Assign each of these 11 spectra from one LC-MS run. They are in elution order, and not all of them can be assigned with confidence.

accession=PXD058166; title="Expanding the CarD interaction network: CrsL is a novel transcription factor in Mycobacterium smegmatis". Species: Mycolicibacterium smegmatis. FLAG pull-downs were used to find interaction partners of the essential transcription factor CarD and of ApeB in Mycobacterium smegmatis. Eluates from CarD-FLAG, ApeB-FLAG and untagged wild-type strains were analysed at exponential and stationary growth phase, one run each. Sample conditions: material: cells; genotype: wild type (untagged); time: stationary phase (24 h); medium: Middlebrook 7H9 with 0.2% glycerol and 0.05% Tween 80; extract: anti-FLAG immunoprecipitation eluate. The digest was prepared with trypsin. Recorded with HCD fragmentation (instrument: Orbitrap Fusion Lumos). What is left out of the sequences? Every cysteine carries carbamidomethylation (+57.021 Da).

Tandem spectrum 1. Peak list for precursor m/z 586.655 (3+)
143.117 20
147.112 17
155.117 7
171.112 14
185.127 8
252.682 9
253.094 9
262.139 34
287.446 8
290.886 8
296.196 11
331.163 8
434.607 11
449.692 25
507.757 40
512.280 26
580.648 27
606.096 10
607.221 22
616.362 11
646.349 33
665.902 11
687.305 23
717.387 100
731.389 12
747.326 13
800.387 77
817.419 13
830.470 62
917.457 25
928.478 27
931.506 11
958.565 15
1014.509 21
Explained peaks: y6 717.387 | b7 800.387 | y7 830.470 | y5 646.349 | p-H2O³⁺ 580.648 | b8 928.478 | b9-H2O²⁺ 512.280 | b6 687.305 | y8 958.565 | int(AL) 185.127
Best hit: ETDRNALKIAETQLR
Probability: 90%
Calculated mass: 1756.9432 Da; Matched intensity: 52%
Further peaks fit a co-eluting peptide: AVLKVHSQGKPIAPDADLDGLAK [z=4] - y1 147.112 | b2 171.112 | y6 616.362 | y7 731.389 | y9 917.457 | y10 1014.509

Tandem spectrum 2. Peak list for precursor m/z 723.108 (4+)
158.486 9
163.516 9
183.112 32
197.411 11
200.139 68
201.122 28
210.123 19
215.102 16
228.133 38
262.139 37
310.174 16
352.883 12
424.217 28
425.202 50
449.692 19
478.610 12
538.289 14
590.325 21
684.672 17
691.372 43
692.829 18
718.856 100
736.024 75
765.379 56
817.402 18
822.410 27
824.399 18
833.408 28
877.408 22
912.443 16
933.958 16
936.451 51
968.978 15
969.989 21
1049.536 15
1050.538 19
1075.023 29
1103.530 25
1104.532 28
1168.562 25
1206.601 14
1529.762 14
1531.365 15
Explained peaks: p-NH3⁴⁺ 718.856 | y21³⁺ 736.024 | a2 200.139 | y8 936.451 | b4-NH3 425.202 | y6 691.372 | b2 228.133 | int(TV-H2O) 183.112 | y20²⁺ 1075.023 | b4-H2O 424.217 | int(TV) 201.122 | y15²⁺ 833.408 | y7 822.410 | y21²⁺ 1103.530 | y5 590.325 | y9 iso1 1050.538 | b2-H2O 210.123 | y15-H2O²⁺ 824.399 | y19³⁺ 684.672 | b3-NH3 310.174 | int(VD) 215.102 | y9 1049.536 | y18²⁺ 968.978 | b12-H2O 1206.601 | b5-NH3 538.289
Best hit: QVVDIEGPDATVHPTSGHLNMTTVSQR
Probability: 90%
Calculated mass: 2888.4087 Da; Matched intensity: 69%

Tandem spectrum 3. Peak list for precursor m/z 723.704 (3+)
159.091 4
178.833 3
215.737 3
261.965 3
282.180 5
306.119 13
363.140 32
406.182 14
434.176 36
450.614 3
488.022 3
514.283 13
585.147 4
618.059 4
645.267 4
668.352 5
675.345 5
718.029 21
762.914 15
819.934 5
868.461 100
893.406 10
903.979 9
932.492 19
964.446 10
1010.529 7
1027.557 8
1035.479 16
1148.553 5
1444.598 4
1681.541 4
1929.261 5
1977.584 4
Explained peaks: y15²⁺ 868.461 | b5 434.176 | b4 363.140 | p-NH3³⁺ 718.029 | y17²⁺ 932.492 | y13²⁺ 762.914 | a5 406.182 | y9²⁺ 514.283 | b3 306.119 | y16²⁺ 903.979 | y9 1027.557 | y9-NH3 1010.529 | y14²⁺ 819.934 | b7 645.267 | imm W 159.091
Best hit: [Gln->pyro-Glu]-QGHGAPNPTWIPVGNEVTRR
Probability: 90%
Calculated mass: 2168.0875 Da; Matched intensity: 76%

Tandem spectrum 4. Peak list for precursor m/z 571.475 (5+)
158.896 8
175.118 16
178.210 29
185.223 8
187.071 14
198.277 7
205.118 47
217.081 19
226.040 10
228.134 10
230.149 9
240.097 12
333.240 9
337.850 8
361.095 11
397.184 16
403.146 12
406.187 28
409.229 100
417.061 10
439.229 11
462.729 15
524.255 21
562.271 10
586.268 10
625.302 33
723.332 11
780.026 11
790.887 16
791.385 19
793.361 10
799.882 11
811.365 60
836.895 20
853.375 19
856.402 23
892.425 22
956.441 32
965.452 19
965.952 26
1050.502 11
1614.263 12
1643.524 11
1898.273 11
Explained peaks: y3 409.229 | y7 811.365 | y3²⁺ 205.118 | y5 625.302 | b16-H2O²⁺ 956.441 | y7²⁺ 406.187 | b16²⁺ iso1 965.952 | b14-H2O²⁺ 856.402 | y4 524.255 | b16²⁺ 965.452 | int(TD) 217.081 | b13-H2O²⁺ iso1 791.385 | b7-H2O 853.375 | b13-H2O²⁺ 790.887 | y1 175.118 | y7-H2O²⁺ 397.184 | y8²⁺ 462.729 | int(GE) 187.071 | int(GETD) 403.146 | b2-H2O 240.097 | b13²⁺ 799.882 | b18²⁺ 1050.502 | y7-H2O 793.361 | y15³⁺ 586.268 | int(NI) 228.134
Best hit: EQNIRDDLLTRDEMAELGETDPHR
Probability: 90%
Calculated mass: 2852.3359 Da; Matched intensity: 72%

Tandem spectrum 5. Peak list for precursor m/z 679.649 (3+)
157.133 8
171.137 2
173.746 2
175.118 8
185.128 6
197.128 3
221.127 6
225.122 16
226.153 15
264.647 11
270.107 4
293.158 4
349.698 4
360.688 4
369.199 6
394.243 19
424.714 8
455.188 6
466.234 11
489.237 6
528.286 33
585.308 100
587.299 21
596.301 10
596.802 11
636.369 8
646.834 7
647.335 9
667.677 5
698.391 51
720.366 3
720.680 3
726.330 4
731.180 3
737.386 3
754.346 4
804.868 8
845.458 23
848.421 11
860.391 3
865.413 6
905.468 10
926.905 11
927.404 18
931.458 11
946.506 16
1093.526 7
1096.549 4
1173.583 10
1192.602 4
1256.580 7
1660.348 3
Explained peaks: y16²⁺ iso1 927.404 | y16²⁺ 926.905 | a2 157.133 | y1 175.118 | y14²⁺ 804.868 | y9 1093.526 | y10 1256.580 | y4 489.237 | b2 185.128 | y7 865.413 | y13²⁺ 754.346 | y15-H2O²⁺ 860.391
Best hit: LADETGGHYLDQFTNAER
Probability: 90%
Calculated mass: 2035.9235 Da; Matched intensity: 16%

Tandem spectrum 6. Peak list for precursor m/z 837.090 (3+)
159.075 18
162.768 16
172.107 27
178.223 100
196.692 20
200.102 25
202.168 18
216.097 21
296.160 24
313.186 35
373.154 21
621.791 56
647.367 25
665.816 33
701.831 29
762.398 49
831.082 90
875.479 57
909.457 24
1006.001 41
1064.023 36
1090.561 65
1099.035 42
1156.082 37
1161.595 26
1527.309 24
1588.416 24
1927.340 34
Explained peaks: p-H2O³⁺ 831.082 | y10 1090.561 | y8 875.479 | y7 762.398 | y21²⁺ 1099.035 | y19²⁺ 1006.001 | b3 313.186 | b13-H2O²⁺ 665.816 | b14-NH3²⁺ 701.831 | a2 172.107 | y11 1161.595 | y6 647.367 | b2 200.102 | b3-NH3 296.160 | int(SQ) 216.097 | int(AS) 159.075
Best hit: QALADASERYTAAASQIDQATTVK
Probability: 90%
Calculated mass: 2508.2456 Da; Matched intensity: 60%

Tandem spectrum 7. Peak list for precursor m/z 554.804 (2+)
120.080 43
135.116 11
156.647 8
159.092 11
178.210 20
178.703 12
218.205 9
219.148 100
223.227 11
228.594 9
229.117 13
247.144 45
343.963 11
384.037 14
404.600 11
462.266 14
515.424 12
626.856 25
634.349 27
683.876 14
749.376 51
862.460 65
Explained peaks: a2 219.148 | y8 862.460 | y7 749.376 | b2 247.144 | imm F 120.080 | y6 634.349 | y4 462.266 | int(ID) 229.117
Best hit: FVIDTASLRS
Probability: 90%
Calculated mass: 1107.5924 Da; Matched intensity: 67%

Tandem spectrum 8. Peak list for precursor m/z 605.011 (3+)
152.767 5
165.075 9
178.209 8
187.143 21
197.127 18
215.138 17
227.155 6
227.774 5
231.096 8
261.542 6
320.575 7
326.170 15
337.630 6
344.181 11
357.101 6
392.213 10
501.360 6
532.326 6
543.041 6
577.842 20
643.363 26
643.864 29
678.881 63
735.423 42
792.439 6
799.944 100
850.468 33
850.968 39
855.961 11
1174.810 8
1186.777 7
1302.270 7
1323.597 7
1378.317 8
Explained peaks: y14²⁺ 799.944 | y12²⁺ 678.881 | y13²⁺ 735.423 | y15²⁺ iso1 850.968 | y15²⁺ 850.468 | y11²⁺ iso1 643.864 | y11²⁺ 643.363 | a2 187.143 | y10²⁺ 577.842 | b2-H2O 197.127 | b2 215.138 | b3-H2O 326.170 | b3 344.181 | int(TE) 231.096 | y4 532.326
Best hit: LTEIAMGVRNPVMLIR
Probability: 90%
Calculated mass: 1812.0114 Da; Matched intensity: 77%

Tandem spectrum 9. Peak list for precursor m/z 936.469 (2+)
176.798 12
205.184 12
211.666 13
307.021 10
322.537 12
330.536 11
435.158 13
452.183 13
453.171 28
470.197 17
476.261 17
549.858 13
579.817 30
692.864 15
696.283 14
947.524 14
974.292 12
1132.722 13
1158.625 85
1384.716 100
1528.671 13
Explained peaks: y13 1384.716 | y11 1158.625 | y11²⁺ 579.817 | b6-H2O 470.197 | y4 476.261 | y13²⁺ 692.864 | y9 947.524 | b8-H2O 696.283
Best hit: GTNGSAPEPNSTGILGLMR
Probability: 60%
Alternative assignments: something unlisted 40%

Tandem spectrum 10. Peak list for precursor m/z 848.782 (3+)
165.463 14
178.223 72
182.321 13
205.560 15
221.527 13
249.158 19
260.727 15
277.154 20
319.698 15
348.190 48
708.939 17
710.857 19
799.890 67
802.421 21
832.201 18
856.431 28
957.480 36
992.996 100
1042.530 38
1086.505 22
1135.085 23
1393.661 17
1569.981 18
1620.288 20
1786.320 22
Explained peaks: y19²⁺ 992.996 | y15²⁺ 799.890 | b3 348.190 | y20²⁺ 1042.530 | y18²⁺ 957.480 | y16²⁺ 856.431 | b2 277.154 | a2 249.158
Best hit: YLALVATTLPGETPEDIAARDTAR
Probability: 90%
Calculated mass: 2543.3231 Da; Matched intensity: 50%

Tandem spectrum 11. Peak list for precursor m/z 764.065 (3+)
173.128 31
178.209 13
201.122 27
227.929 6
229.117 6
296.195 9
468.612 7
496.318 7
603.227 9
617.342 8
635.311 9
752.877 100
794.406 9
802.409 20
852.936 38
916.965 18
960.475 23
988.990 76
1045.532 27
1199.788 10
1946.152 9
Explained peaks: y12²⁺ 752.877 | y17²⁺ 988.990 | y14²⁺ 852.936 | a2 173.128 | y18²⁺ 1045.532 | b2 201.122 | y16²⁺ 960.475 | y13²⁺ 802.409 | y15²⁺ 916.965 | b3-H2O 296.195 | int(DI) 229.117
Best hit: SLLGSQTVPWSDIEGLRFER
Probability: 90%
Calculated mass: 2289.1753 Da; Matched intensity: 81%